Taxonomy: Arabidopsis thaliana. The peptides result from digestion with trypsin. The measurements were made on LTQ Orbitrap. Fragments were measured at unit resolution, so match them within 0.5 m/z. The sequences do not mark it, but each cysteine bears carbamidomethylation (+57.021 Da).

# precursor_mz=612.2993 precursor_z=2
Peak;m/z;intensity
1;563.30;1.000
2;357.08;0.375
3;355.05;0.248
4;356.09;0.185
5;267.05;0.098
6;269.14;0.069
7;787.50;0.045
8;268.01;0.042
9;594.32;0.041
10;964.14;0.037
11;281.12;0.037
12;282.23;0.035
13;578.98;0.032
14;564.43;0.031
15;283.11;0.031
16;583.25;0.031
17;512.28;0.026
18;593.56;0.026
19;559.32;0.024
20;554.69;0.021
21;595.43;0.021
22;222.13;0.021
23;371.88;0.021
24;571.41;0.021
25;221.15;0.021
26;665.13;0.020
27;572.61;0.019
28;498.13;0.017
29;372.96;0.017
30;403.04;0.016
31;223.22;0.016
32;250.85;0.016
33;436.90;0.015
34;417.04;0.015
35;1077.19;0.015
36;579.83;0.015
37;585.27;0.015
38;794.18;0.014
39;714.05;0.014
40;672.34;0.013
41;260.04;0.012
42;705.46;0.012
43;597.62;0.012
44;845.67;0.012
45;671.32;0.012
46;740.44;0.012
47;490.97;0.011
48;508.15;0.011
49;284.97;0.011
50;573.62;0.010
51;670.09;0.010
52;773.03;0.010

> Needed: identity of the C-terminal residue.
Lysine (K)

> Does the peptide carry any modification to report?
Yes: acetylation on the N-terminus and phosphorylation on S1.

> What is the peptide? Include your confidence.
[+42.0106]-S[+79.9663]NIDIEGILK
How sure: confident

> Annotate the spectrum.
[(355.05, "y3-H2O"), (559.32, "y5"), (563.30, "p-H3PO4++"), (787.50, "y7")]

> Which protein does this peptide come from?
Pyruvate kinase (At5g63680, Q0WN17), residues 2 to 11; it is shared, with other genes numbering 2.

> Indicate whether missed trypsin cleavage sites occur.
Missed cleavages: none.

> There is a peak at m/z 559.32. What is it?
m/z 559.32 is assigned as y5, that is, the last 5 residues (EGILK), charge 1+.

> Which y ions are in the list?
y5 and y7.